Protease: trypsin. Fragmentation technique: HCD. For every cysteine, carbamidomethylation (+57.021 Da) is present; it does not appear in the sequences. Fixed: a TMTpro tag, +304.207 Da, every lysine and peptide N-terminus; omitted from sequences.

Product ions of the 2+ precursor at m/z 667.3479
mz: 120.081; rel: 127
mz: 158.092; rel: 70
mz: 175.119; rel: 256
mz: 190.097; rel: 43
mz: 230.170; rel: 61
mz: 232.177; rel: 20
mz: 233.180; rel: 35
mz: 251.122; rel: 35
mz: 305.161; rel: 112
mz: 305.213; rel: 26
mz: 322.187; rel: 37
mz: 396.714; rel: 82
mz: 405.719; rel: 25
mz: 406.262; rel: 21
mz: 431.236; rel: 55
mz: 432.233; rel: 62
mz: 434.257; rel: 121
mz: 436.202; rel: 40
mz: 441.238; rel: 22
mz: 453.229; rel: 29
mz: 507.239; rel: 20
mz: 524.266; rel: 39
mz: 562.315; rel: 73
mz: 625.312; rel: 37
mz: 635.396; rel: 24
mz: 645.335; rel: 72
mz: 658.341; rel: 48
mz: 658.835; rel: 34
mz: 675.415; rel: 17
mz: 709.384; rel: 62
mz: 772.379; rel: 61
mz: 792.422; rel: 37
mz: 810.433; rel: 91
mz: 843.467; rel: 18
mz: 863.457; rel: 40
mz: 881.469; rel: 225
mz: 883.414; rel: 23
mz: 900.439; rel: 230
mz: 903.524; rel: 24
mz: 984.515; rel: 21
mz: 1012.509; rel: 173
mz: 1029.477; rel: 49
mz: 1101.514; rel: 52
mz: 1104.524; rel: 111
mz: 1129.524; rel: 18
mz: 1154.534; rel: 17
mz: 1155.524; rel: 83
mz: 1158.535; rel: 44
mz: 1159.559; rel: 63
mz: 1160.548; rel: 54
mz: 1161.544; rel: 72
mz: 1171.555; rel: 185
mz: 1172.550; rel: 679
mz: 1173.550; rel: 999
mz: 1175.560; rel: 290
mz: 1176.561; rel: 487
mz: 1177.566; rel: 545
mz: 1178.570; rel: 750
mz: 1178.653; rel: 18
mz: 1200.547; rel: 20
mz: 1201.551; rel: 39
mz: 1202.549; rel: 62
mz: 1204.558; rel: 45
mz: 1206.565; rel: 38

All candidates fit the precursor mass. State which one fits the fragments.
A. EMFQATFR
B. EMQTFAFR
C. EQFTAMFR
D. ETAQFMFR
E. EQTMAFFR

Answer: C (EQFTAMFR). The b and y ion matches total 6 for A, 6 for B, 13 for C, 8 for D and 8 for E.

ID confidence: secure, 99%
Assignments: 120.081 imm(F); 158.092 y1-NH3; 175.119 y1; 305.161 y2-NH3; 305.213 cleaved tag; 322.187 y2; 406.262 a1; 434.257 b1; 436.202 y3-NH3; 453.229 y3; 507.239 y4-NH3; 524.266 y4; 562.315 b2; 625.312 y5; 658.341 precursor-H2O^2+; 658.835 precursor-NH3^2+; 709.384 b3; 772.379 y6; 792.422 b4-H2O; 810.433 b4; 863.457 b5-H2O; 881.469 b5; 883.414 y7-NH3; 900.439 y7; 984.515 a6; 1012.509 b6